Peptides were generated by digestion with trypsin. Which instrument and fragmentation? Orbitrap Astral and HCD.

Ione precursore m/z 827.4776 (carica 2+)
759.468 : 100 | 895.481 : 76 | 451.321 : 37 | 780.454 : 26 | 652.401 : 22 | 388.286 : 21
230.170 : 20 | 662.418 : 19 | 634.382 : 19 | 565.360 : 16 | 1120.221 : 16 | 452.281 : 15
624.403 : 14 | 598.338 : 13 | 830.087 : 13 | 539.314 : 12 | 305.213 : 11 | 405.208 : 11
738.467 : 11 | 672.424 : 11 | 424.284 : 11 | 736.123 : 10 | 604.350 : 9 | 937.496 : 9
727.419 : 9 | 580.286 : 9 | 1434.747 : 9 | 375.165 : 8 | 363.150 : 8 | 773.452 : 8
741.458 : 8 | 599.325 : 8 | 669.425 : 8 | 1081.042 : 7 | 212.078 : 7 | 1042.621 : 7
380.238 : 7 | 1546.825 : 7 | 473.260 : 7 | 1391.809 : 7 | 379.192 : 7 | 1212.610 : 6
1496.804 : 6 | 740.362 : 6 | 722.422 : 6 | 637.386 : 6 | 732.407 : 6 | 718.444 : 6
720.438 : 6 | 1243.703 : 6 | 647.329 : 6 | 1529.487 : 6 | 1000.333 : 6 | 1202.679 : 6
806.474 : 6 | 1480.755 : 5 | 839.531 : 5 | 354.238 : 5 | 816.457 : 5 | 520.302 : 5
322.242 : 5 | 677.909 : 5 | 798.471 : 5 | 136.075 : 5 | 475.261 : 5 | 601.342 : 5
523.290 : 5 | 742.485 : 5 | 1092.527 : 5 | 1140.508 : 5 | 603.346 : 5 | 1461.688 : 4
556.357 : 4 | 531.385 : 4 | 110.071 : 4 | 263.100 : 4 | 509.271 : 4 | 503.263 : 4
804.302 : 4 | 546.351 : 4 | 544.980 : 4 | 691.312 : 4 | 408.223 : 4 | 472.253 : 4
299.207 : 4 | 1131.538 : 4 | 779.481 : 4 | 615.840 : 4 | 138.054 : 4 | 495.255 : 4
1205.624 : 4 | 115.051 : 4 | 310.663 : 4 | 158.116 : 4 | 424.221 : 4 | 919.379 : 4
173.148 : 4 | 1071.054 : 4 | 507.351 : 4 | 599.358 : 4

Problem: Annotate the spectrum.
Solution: y1 (451.321) | y2 (565.360) | y3 (662.418) | y4 (759.468) | y4(2+) (380.238) | y8 (1202.679) | b1 (452.281) | b2 (539.314) | b3 (652.401) | b4 (780.454) | b5 (895.481) | y4-H2O (741.458) | b3-H2O (634.382) | a1 (424.284) | a3 (624.403) | whole tag (305.213)

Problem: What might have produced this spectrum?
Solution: [TMTpro]-FSLQDPPNK[TMTpro]
Confidence: 99%
Other candidates: none close